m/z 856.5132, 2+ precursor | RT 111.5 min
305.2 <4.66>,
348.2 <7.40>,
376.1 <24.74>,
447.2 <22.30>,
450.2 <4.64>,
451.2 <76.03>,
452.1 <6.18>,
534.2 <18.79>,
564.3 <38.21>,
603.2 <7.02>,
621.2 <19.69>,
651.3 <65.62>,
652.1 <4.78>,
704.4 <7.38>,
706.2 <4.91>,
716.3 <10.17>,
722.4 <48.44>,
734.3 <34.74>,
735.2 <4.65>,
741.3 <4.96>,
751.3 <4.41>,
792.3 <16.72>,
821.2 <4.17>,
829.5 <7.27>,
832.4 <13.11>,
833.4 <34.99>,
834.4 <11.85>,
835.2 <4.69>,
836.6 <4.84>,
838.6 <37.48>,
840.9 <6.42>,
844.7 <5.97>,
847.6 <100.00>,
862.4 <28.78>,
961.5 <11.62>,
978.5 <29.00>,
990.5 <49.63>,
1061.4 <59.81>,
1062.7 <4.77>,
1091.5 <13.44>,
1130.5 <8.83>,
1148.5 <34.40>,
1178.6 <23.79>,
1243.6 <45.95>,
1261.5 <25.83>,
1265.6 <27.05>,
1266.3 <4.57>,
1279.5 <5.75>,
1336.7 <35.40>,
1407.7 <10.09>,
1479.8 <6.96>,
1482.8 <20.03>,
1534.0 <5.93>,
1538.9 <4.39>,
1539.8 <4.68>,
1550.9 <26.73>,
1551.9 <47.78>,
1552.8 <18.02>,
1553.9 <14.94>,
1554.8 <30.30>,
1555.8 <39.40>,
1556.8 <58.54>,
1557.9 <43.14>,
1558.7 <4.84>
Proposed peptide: [TMTpro]-AASSLQQASLK[TMTpro] (0.99)
Modifications: a TMTpro tag on the N-terminus and a TMTpro tag on K11
Elemental formula: C62[13C]14H132N16[15N]4O23
Intensity explained: 67%
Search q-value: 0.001
Protein match: Stress-70 protein, mitochondrial (Hspa9, P38647)
Species: Mus musculus
Neutral mass: 1711.012 Da
Order taken from the database: none
Fragment matches: a1+ (348.2), b1+ (376.1), b2+ (447.2), y1+ (451.2), y1+ M+1 (452.1), b3+ (534.2), y2+ (564.3), b4-H2O+ (603.2), b4+ (621.2), y3+ (651.3), y3+ M+1 (652.1), y4-H2O+ (704.4), b5-H2O+ (716.3), y4+ (722.4), b5+ (734.3), b5+ M+1 (735.2), y5-H2O+ (832.4), y5-NH3+ (833.4), y5-NH3+ M+1 (834.4), precursor-H2O++ (847.6), b6+ (862.4), y6-NH3+ (961.5), y6+ (978.5), b7+ (990.5), b8+ (1061.4), y7+ (1091.5), b9-H2O+ (1130.5), b9+ (1148.5), y8+ (1178.6), b10-H2O+ (1243.6), b10+ (1261.5), y9+ (1265.6), y10+ (1336.7)

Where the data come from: Sample species: Mus musculus. Conditions of this sample: strain: E14 embryonic stem cells, DPY30-mAID; material: cells; extract: immunoprecipitate; mixed conditions: vehicle (DMSO) 0 h and auxin 8 h; anti-RNA polymerase II and IgG control pull-downs. The proteins had been digested by trypsin. Peptides were fragmented with CID and the spectra were recorded on Orbitrap Fusion Lumos. Fragment m/z values are accurate only to about 0.5.